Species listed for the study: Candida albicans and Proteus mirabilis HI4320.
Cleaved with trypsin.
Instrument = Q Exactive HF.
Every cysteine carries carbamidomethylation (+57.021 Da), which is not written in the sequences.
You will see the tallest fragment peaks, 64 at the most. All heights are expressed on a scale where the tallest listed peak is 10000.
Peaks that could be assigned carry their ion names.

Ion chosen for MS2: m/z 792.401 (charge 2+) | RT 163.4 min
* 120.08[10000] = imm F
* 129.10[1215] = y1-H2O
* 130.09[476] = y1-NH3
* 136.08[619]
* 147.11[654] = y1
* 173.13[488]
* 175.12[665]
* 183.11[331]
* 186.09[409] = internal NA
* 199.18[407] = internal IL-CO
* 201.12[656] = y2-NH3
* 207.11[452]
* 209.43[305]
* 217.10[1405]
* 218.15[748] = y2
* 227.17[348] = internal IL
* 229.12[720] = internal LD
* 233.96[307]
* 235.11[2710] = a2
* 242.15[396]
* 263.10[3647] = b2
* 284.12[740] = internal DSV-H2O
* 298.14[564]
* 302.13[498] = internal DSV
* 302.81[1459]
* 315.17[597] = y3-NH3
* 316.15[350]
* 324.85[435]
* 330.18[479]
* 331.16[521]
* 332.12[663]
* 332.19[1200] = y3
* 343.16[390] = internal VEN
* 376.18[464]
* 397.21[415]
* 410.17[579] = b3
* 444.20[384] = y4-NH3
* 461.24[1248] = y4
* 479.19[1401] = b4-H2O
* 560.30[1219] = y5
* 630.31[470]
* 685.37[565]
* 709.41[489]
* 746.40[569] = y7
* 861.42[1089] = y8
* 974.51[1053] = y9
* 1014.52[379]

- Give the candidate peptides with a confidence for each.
  FDFSILDSVVENAK - confident, 99%

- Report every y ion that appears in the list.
  y1, y2, y3, y4, y5, y7, y8 and y9.